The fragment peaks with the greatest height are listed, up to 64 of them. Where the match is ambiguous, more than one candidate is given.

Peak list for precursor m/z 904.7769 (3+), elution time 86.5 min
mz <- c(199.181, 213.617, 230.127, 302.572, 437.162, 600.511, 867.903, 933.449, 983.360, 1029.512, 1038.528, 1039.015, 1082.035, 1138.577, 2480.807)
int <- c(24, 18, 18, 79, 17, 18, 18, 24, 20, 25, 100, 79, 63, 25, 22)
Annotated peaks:
y15^2	933.45
y17^2	1038.53
y18^2	1082.04
y19^2	1138.58
b4	437.16
y17-18^2	1029.51
Shortlist: {"FSSDLSPLMSSLALDYAYC[Carbamidomethyl]IFRR": 0.60}

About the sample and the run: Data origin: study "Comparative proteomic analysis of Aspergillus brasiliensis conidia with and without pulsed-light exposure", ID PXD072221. Species of origin: Aspergillus brasiliensis CBS 101740. Sample conditions: strain: CBS 101740; material: conidia; treatment: untreated control; dose: 0 J/cm2. Digestion: trypsin. For these measurements the instrument was Q Exactive HF.